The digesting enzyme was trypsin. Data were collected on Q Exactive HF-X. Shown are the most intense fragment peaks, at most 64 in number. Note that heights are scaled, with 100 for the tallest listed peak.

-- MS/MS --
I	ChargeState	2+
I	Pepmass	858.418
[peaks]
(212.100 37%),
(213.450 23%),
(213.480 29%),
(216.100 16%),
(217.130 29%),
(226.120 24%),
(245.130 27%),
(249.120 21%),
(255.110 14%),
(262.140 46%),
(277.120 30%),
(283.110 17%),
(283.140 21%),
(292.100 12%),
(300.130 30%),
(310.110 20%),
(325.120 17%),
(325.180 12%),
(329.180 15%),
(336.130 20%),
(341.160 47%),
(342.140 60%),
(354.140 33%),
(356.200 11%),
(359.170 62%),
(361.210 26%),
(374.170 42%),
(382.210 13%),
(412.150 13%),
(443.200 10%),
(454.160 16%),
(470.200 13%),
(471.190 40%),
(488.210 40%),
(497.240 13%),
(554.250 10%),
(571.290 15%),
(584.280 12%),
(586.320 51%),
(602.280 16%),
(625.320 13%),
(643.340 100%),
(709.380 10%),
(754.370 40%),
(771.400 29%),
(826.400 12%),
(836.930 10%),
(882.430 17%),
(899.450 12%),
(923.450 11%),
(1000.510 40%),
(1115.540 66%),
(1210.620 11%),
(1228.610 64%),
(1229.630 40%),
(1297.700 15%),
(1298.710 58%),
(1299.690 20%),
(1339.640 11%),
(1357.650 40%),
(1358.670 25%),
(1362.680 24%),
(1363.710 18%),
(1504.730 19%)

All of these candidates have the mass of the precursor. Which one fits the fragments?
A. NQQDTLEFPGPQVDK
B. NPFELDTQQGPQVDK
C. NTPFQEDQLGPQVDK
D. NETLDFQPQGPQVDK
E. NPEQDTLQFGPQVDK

Choice B (NPFELDTQQGPQVDK). Matched b and y ions: 4 for A, 14 for B, 5 for C, 5 for D and 6 for E.

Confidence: almost certain
Ion assignments:
  212.100 b2
  226.120 int. PQ
  245.130 int. PF
  262.140 y2
  277.120 int. FE
  283.140 int. QGP
  341.160 b3-H2O
  342.140 b3-NH3
  359.170 b3
  361.210 y3
  374.170 int. PFE
  382.210 int. GPQV
  470.200 b4-H2O
  471.190 b4-NH3
  488.210 b4
  584.280 b5-NH3
  586.320 y5
  602.280 int. PFELD
  625.320 y6-H2O
  643.340 y6
  754.370 y7-NH3
  771.400 y7
  882.430 y8-NH3
  899.450 y8
  1000.510 y9
  1115.540 y10
  1210.620 y11-H2O
  1228.610 y11
  1339.640 y12-H2O
  1357.650 y12
  1504.730 y13